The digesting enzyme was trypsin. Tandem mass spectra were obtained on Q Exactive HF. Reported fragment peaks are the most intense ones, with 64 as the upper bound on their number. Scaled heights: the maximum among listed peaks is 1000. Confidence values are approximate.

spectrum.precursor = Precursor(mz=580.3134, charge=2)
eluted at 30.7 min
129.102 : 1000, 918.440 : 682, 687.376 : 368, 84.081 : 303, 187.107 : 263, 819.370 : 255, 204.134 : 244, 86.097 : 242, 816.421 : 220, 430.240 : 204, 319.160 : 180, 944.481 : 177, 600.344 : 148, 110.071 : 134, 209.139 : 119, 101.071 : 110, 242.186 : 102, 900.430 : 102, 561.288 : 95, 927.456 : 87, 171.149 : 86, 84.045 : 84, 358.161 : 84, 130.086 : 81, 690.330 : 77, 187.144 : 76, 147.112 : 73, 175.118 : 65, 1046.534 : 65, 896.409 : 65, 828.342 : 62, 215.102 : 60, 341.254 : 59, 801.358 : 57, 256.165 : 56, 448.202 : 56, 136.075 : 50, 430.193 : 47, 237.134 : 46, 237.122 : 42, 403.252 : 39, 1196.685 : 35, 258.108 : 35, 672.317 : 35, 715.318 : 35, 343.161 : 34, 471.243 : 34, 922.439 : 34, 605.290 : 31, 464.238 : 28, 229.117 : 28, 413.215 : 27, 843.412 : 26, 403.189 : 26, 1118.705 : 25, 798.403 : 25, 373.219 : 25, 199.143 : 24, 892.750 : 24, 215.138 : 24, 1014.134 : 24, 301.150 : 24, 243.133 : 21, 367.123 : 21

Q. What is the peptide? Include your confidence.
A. IKVEELEN[+0.9840]GK
Reliability: 0.99

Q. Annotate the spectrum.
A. y1 (147.11); y2 (204.13); y3 (319.16); y4 (448.20); y5 (561.29); y6 (690.33); y7 (819.37); y8 (918.44); y9 (1046.53); b2 (242.19); b3 (341.25); y1-18 (129.10); y1-17 (130.09); y2-17 (187.11); y3-18 (301.15); y4-18 (430.19); y6-18 (672.32); y7-18 (801.36); y8-18 (900.43); VEE internal (358.16); VEEL internal (471.24); immonium E-18 (84.05); immonium K-17 (84.08); immonium L/I (86.10)

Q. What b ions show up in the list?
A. b2 and b3.

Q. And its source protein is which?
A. Titin (A0A5K4F2F1), residues 173 to 182 (shared; other genes: 1).

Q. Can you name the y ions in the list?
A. y1, y2, y3, y4, y5, y6, y7, y8 and y9.